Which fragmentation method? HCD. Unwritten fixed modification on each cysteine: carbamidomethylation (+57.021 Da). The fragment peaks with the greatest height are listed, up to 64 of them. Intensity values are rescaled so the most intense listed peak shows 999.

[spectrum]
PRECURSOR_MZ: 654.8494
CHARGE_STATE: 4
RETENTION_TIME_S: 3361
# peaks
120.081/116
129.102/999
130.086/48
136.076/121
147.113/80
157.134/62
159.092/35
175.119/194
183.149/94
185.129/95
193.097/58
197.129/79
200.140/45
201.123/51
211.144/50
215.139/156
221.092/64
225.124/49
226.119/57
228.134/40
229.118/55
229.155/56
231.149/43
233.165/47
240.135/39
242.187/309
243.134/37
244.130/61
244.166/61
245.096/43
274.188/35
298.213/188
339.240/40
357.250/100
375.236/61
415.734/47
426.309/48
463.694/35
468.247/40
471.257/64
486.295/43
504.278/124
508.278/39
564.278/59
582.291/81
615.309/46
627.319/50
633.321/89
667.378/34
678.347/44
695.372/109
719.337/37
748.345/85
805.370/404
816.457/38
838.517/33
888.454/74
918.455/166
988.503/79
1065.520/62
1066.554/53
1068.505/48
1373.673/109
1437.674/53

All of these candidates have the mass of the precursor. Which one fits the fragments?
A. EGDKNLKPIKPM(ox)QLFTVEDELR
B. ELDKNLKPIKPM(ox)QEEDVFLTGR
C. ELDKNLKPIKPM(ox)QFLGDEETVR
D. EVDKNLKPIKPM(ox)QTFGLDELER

C
b and y ions that find a matching peak: 1 for A, 6 for B, 13 for C and 2 for D.

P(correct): 99%
Explained peaks: 120.081 (immonium F); 175.119 (y1+); 215.139 (a2+); 225.124 (b2-H2O+); 243.134 (b2+); 244.130 (y4-NH3++); 274.188 (y2+); 339.240 (int(LKP)); 375.236 (y3+); 468.247 (b4-H2O+); 471.257 (int(LDKN)); 504.278 (y4+); 582.291 (b5-H2O+); 615.309 (y5-H2O+); 633.321 (y5+); 695.372 (b6-H2O+); 719.337 (y12++); 748.345 (y6+); 805.370 (y7+); 888.454 (y15++); 918.455 (y8+); 1065.520 (y9+); 1373.673 (y12-CH4SO+); 1437.674 (y12+)